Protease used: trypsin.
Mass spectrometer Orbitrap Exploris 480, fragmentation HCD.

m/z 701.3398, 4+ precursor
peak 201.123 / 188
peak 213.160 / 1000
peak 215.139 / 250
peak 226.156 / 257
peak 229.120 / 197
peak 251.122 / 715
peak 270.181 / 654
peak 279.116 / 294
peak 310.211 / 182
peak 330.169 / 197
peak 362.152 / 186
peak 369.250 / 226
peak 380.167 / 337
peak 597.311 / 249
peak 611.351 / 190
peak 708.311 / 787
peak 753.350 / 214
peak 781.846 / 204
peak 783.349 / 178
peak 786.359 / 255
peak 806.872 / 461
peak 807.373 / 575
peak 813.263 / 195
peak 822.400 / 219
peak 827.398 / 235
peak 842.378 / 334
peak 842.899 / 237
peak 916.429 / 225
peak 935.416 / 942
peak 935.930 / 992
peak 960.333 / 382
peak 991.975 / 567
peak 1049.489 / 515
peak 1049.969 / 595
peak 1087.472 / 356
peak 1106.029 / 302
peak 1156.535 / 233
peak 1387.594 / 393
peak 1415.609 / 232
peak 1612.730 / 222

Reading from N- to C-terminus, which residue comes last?
Lysine (K).

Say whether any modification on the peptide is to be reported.
No modification to report.

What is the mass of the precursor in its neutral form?
2801.330 Da; that is (m/z − 1.00728) times 4.

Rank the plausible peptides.
IVMFTIDIGEAPKGQDMETEAHQNK (99%)

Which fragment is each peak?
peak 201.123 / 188 unknown
peak 213.160 / 1000 b2
peak 215.139 / 250 unknown
peak 226.156 / 257 unknown
peak 229.120 / 197 unknown
peak 251.122 / 715 unknown
peak 270.181 / 654 unknown
peak 279.116 / 294 unknown
peak 310.211 / 182 unknown
peak 330.169 / 197 unknown
peak 362.152 / 186 unknown
peak 369.250 / 226 unknown
peak 380.167 / 337 internal HQN
peak 597.311 / 249 y5
peak 611.351 / 190 unknown
peak 708.311 / 787 unknown
peak 753.350 / 214 unknown
peak 781.846 / 204 unknown
peak 783.349 / 178 unknown
peak 786.359 / 255 unknown
peak 806.872 / 461 y14^2+
peak 807.373 / 575 y14^2+ M+1
peak 813.263 / 195 unknown
peak 822.400 / 219 unknown
peak 827.398 / 235 y7
peak 842.378 / 334 y15^2+
peak 842.899 / 237 unknown
peak 916.429 / 225 unknown
peak 935.416 / 942 y17^2+
peak 935.930 / 992 unknown
peak 960.333 / 382 unknown
peak 991.975 / 567 y18^2+
peak 1049.489 / 515 y19^2+
peak 1049.969 / 595 unknown
peak 1087.472 / 356 y9
peak 1106.029 / 302 y20^2+
peak 1156.535 / 233 y21^2+
peak 1387.594 / 393 y12
peak 1415.609 / 232 unknown
peak 1612.730 / 222 y14